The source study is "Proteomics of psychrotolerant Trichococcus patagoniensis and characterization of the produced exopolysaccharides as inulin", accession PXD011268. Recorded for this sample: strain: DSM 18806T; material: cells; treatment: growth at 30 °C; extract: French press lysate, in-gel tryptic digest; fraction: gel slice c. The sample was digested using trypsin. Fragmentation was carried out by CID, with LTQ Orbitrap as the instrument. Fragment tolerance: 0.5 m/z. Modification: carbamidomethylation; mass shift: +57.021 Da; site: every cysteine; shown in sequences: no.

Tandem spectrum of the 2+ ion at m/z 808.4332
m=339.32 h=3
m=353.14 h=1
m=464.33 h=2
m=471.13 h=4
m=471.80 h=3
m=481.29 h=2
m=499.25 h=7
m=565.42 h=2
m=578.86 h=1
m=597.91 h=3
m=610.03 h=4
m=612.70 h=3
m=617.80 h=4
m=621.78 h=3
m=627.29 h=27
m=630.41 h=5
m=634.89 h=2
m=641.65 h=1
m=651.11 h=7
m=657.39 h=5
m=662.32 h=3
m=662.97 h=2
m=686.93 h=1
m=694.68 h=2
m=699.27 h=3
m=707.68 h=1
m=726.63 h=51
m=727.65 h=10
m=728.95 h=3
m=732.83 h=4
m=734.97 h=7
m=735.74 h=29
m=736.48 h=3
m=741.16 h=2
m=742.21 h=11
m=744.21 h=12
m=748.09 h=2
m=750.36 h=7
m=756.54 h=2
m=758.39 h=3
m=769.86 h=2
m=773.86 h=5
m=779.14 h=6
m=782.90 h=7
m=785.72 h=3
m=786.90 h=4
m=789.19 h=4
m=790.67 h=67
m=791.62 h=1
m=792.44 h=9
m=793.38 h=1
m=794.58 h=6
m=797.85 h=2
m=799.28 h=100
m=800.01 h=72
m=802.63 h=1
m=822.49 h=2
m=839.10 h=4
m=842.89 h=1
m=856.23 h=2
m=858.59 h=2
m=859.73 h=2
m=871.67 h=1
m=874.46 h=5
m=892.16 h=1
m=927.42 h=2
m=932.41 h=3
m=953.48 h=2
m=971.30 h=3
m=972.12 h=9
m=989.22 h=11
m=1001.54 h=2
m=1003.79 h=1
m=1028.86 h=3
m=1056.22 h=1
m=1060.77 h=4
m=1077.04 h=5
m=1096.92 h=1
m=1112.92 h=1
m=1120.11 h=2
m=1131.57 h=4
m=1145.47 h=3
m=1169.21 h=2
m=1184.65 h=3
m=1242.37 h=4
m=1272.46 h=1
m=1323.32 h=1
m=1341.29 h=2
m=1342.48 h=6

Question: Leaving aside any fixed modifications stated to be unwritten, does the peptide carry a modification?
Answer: No modification to report.

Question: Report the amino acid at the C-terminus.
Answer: Lysine, written K.

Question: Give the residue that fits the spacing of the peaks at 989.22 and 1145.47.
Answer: The residue matching the gap of 156.25 is arginine (R), residue mass 156.10.

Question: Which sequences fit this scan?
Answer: QVEEEMKDRPVKK (confident, 99%)

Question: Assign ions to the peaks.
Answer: 799.28 prec-H2O++ | 627.29 y5 | 744.21 y12++ | 742.21 y6 | 989.22 b8 | 972.12 b8-NH3 | 874.46 b7 | 471.13 y4 | 1145.47 b9 | 971.30 b8-H2O | 1001.54 y8

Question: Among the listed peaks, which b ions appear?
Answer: b7, b8 and b9.

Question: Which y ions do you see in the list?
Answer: y4, y5, y6, y8 and y12.

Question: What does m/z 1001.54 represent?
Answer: m/z 1001.54 is labelled y8, which refers to the last 8 residues (MKDRPVKK), charge 1+.

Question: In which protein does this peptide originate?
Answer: Membrane protein insertase YidC (yidC, A0A2T5ILF0), residues 258 to 270.